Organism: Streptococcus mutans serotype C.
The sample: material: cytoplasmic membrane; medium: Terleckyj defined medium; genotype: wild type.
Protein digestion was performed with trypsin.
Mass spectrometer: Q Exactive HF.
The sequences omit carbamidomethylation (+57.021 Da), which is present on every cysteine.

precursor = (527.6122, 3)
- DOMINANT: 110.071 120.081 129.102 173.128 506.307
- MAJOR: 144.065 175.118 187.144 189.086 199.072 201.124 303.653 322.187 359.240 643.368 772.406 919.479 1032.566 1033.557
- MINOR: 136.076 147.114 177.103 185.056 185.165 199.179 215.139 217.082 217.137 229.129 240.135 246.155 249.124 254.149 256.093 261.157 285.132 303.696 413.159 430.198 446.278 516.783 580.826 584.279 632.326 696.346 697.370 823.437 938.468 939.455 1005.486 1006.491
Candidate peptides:
#1 DTGFKLFEHFLAR (confident)
Molecular formula: C75H109N19O19 | Calculated monoisotopic mass: 1579.8147 Da | Intensity explained: 55% | Backbone bonds with an ion: 10 of 12 | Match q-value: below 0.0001 | Protein: GTP pyrophosphokinase family protein (IGS65_003565, A0AAX1K446) | Observed mass: 1579.815 Da | Residues the ladder does not order: D1-T2, G3-F4
Marked peaks:
175.118	y1
246.155	y2
359.240	y3
506.307	y4
643.368	y5
322.187	y5²⁺
772.406	y6
919.479	y7
1032.566	y8
516.783	y8²⁺
580.826	y9²⁺
217.082	b2
938.468	b8
229.129	y2-NH3
199.072	b2-H2O
256.093	b3-H2O
189.086	a2
261.157	int LF
285.132	int HF
446.278	int GFKL
110.071	imm. H
120.081	imm. F